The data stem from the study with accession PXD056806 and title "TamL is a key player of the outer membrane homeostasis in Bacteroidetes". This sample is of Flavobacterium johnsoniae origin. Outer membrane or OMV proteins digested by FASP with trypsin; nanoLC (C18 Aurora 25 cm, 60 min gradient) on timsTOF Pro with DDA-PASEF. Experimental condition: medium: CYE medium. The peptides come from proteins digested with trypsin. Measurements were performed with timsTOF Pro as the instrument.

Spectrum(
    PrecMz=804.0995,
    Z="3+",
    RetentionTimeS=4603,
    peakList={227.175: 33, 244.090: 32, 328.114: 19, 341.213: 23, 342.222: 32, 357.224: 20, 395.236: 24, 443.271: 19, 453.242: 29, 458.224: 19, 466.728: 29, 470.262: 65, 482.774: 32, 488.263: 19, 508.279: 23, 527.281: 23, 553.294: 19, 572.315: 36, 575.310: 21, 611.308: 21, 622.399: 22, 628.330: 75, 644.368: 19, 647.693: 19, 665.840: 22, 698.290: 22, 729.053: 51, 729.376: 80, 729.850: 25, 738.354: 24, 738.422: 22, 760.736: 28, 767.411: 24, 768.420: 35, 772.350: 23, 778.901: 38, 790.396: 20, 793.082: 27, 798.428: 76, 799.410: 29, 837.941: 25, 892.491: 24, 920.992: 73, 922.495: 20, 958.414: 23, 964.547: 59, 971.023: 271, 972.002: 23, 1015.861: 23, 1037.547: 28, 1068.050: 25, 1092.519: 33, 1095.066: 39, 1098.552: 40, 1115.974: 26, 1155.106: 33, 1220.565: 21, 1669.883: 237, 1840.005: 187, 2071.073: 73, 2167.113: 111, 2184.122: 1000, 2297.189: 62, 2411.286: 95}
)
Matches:
1. IINETGILNDTYVNLDKLSFK: 99%
Mods: none | Molecular formula: C109H176N26O35 | Precursor error: -1.0 ppm | Matched intensity: 63% | Protein's organism: Flavobacterium johnsoniae | Observed mass: 2409.277 Da | Residues the ladder does not order: N9-V13, N14-D16, K17-K21
Fragment ions:
2184.122 y19
971.023 y17^2
1669.883 y14
1840.005 y16
2167.113 y19-NH3
798.428 p-NH3^3
628.330 b6
470.262 b4
2297.189 y20
964.547 y8
778.901 y13^2
227.175 b2
482.774 y8^2
453.242 b4-NH3
341.213 b3
622.399 y5
611.308 b6-NH3
553.294 b5-H2O
458.224 internal INET